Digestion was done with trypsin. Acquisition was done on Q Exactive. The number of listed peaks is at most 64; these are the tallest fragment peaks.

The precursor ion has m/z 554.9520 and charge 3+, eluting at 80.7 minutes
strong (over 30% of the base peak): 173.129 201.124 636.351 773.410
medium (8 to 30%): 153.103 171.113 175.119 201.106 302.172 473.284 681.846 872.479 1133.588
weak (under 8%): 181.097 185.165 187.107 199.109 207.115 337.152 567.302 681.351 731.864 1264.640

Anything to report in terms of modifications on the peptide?
No, none to report.

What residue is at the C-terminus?
R = arginine.

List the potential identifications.
SITPMGGFVHYGQIR
Assignment confidence: 0.99

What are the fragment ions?
171.113: internal-TP-28
173.129: a2
175.119: y1
181.097: internal-TP-18
199.109: internal-TP
201.124: b2
302.172: b3
473.284: y4
567.302: y10^2
636.351: y5
681.351: y12^2
731.864: y13^2
773.410: y6
872.479: y7
1133.588: y10
1264.640: y11

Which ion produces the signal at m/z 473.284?
m/z 473.284 corresponds to y4, i.e. the last 4 residues (GQIR), charge 1+.

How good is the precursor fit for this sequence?
Expected m/z 554.9522; deviation -0.4 ppm.

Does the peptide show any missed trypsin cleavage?
Missed sites: 0.

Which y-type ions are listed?
y1, y4, y5, y6, y7, y10, y11, y12 and y13.